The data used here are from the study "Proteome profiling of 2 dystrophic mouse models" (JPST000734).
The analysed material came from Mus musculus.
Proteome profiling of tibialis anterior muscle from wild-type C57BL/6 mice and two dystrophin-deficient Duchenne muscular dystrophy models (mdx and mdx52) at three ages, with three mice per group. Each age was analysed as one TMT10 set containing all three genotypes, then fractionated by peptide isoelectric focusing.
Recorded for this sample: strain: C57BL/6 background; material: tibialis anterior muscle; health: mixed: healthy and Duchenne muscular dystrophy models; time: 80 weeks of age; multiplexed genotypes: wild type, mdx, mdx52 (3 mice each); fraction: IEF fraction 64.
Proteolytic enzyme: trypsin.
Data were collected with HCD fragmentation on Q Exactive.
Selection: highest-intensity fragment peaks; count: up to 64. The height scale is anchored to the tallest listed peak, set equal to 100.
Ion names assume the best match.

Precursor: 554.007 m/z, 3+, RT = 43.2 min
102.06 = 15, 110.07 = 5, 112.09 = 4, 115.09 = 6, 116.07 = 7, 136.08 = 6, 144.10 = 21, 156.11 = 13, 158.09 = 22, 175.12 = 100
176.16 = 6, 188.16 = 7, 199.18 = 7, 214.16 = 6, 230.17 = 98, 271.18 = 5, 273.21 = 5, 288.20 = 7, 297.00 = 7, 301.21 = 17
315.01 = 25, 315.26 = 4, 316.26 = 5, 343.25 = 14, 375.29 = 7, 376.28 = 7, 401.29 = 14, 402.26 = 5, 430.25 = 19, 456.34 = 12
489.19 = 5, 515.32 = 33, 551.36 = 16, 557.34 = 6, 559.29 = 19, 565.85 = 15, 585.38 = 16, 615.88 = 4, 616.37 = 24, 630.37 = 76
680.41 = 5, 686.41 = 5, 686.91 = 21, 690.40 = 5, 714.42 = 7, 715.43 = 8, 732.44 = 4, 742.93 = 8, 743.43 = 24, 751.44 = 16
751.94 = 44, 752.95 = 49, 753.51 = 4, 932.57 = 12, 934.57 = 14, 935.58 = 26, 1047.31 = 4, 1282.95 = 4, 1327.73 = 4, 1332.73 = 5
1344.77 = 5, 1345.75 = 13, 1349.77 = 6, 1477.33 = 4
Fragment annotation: 175.12 y1, 288.20 y2, 401.29 y3, 551.36 y7^2, 615.88 y8^2, 680.41 y9^2, 301.21 b1, 430.25 b2, 559.29 b3, 515.32 b5^2, 565.85 b6^2, 630.37 b7^2, 686.91 b8^2, 158.09 y1-NH3, 271.18 y2-NH3, 273.21 a1, 402.26 a2, 102.06 imm E, 112.09 imm R-NH3, 230.17 tag ion
Shortlist:
* [TMT6plex]-AEELK[TMT6plex]TELLR (confidence 99%)
PTMs: a TMT 6/10/11-plex tag on the N-terminus and a TMT 6/10/11-plex tag on K5; Chemical formula: C68[13C]8H132N16[15N]2O22; Explained intensity: 51%; Backbone bonds with an ion: 8 of 9; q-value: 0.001; From protein: STAM-binding protein (Stambp, Q9CQ26); Protein positions: 103-112; Taxon: Mus musculus; Observed mass: 1658.999 Da; Order not fixed by the main ion series: L4-K5